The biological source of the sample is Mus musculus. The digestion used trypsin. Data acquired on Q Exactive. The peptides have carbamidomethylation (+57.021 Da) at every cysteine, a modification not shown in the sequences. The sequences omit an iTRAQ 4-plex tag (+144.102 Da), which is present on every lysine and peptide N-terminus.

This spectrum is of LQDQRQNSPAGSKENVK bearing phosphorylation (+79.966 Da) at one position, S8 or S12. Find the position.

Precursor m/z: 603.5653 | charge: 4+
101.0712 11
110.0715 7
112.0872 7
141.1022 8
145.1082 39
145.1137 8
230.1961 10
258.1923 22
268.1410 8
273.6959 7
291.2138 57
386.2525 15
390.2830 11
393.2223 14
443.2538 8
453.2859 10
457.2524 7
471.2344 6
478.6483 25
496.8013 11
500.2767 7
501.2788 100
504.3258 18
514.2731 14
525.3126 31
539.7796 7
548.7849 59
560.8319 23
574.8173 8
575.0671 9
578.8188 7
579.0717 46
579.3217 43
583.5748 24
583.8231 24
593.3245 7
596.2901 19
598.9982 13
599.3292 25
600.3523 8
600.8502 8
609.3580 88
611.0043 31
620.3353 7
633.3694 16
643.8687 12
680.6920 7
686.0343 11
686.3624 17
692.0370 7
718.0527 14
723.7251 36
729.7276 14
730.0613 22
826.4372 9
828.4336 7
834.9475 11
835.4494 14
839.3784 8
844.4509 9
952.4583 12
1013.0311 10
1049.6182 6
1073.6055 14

The peptide is LQDQRQNS[+79.9663]PAGSKENVK; the site is S8. Placement on S8 fits y7 2+ at 525.3126, y8 2+ at 560.8319 and y9 2+ at 609.3580; placement on S12 does not.

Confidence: 0.99
Peak assignments: 501.2788 (b3); 609.3580 (y9 2+); 548.7849 (b8-H3PO4 2+); 291.2138 (y1); 579.0717 (precursor-H3PO4 4+); 579.3217 (precursor-H3PO4 4+ iso1); 145.1082 (tag ion); 525.3126 (y7 2+); 560.8319 (y8 2+); 258.1923 (b1); 504.3258 (y3); 633.3694 (y4); 386.2525 (b2); 393.2223 (b5 2+); 514.2731 (b7 2+); 643.8687 (y10-H3PO4 2+); 390.2830 (y2); 496.8013 (y6 2+); 101.0712 (Q immonium); 453.2859 (y5 2+); 230.1961 (a1); 600.8502 (y9-NH3 2+); 600.3523 (y9-H2O 2+); 112.0872 (R-NH3 immonium); 457.2524 (b6 2+); 1049.6182 (y7)